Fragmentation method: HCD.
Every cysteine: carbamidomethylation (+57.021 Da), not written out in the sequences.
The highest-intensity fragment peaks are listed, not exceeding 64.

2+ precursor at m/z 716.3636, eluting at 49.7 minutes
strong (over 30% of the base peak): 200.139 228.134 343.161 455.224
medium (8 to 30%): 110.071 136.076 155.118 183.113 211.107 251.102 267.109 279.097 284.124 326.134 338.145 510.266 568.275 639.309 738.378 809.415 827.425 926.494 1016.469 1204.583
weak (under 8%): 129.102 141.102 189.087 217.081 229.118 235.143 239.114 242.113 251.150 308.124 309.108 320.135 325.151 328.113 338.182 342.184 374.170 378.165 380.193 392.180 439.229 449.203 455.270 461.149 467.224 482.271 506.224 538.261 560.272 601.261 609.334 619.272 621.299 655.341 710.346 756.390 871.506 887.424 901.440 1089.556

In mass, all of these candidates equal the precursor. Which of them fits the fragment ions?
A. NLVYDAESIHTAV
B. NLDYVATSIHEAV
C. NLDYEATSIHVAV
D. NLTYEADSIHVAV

Choose B, NLDYVATSIHEAV. Match counts for b and y ions: 4 for A, 10 for B, 6 for C and 3 for D.

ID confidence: very strong, 99%
Marked peaks: 455.22 = y4 | 655.34 = y6 | 756.39 = y7 | 827.43 = y8 | 926.49 = y9 | 1089.56 = y10 | 1204.58 = y11 | 228.13 = b2 | 343.16 = b3 | 506.22 = b4 | 738.38 = y7-H2O | 809.42 = y8-H2O | 211.11 = b2-NH3 | 325.15 = b3-H2O | 326.13 = b3-NH3 | 200.14 = a2 | 189.09 = int TS | 229.12 = int LD | 239.11 = int HE-CO | 251.10 = int DY-CO | 251.15 = int IH | 267.11 = int HE | 279.10 = int DY | 320.14 = int HEA-H2O | 338.15 = int HEA | 338.18 = int SIH | 378.17 = int DYV | 380.19 = int IHE | 392.18 = int LDY | 439.23 = int TSIH | 449.20 = int DYVA | 467.22 = int SIHE | 110.07 = imm H | 136.08 = imm Y